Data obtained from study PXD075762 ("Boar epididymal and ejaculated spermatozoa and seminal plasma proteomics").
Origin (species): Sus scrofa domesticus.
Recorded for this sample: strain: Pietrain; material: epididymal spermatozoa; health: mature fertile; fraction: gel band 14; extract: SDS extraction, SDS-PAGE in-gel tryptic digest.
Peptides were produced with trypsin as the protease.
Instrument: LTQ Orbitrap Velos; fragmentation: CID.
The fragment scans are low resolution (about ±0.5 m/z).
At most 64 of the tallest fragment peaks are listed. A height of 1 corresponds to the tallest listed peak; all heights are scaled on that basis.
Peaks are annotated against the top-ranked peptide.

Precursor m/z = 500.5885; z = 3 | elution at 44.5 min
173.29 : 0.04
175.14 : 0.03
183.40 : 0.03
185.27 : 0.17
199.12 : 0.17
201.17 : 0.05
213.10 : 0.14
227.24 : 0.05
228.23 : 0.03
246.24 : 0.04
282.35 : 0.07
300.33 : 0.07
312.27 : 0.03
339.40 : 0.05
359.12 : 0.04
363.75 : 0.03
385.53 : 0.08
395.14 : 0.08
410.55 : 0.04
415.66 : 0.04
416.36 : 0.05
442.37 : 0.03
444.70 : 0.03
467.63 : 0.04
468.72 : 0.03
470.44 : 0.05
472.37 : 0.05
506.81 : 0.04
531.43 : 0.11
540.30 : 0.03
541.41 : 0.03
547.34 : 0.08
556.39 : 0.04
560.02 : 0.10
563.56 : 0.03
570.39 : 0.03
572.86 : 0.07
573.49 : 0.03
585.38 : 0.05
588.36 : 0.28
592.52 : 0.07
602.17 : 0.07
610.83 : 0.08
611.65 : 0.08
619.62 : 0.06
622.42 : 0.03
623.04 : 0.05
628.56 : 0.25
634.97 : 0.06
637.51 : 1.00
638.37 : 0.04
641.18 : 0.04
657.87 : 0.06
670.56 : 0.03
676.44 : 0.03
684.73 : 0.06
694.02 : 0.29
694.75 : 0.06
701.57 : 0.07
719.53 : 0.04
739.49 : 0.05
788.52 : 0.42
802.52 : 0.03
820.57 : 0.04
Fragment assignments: [(175.14, "y1+"), (199.12, "a2+"), (227.24, "b2+"), (312.27, "y2+"), (556.39, "y4+"), (628.56, "y10-H2O++"), (637.51, "y10++"), (694.02, "y11++")]
Call: ILENPLTYEDHR
ID confidence: 99%
Lower-ranked matches: none
Modified residues: none; Calculated monoisotopic mass: 1498.7416 Da; Error: +1.4 ppm; Intensity explained: 34%; Bonds covered: 5 of 11; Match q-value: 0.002; Protein: Aquaporin-3 (AQP7, A0A8D0NZ66); Position in protein: 299-310; Species: Sus scrofa; Observed mass: 1498.744 Da; Order not shown by the fragments: E3-Y8, E9-D10